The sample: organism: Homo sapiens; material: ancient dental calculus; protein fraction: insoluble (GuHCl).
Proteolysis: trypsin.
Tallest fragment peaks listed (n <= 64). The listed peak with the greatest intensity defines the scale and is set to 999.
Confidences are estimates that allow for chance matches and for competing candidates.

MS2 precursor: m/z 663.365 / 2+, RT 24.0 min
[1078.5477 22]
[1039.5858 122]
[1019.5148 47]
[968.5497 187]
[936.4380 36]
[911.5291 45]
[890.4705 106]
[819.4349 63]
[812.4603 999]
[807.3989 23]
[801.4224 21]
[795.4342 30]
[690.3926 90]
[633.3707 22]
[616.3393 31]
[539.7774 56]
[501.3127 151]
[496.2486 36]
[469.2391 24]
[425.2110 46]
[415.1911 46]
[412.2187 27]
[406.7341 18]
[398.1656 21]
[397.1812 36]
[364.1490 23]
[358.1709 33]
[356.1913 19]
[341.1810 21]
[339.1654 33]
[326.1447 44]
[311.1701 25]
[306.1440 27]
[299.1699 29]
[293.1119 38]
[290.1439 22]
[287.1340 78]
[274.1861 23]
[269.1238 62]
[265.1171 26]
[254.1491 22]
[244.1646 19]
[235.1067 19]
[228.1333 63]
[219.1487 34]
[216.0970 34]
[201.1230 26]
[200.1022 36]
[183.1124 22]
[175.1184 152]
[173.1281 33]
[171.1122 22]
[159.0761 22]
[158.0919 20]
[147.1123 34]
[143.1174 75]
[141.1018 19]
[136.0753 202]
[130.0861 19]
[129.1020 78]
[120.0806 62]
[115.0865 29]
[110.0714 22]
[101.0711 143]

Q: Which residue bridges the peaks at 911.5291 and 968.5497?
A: The separation is 57.0206, consistent with glycine (G) at residue mass 57.0215.

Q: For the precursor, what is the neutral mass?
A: In daltons, 1324.715, from (m/z − 1.00728) × 2.

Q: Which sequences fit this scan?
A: ASQAGVPVDVQVR
ID confidence: very high

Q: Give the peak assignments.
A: 175.1184 -> y1; 274.1861 -> y2; 501.3127 -> y4; 616.3393 -> y5; 812.4603 -> y7; 406.7341 -> y7++; 911.5291 -> y8; 968.5497 -> y9; 1039.5858 -> y10; 159.0761 -> b2; 287.1340 -> b3; 358.1709 -> b4; 415.1911 -> b5; 158.0919 -> y1-NH3; 795.4342 -> y7-NH3; 269.1238 -> b3-H2O; 397.1812 -> b5-H2O; 398.1656 -> b5-NH3; 496.2486 -> b6-H2O; 807.3989 -> b9-H2O; 200.1022 -> internal QA; 216.0970 -> internal SQ; 228.1333 -> internal VQ; 254.1491 -> internal GVP; 356.1913 -> internal QAGV; 101.0711 -> immonium Q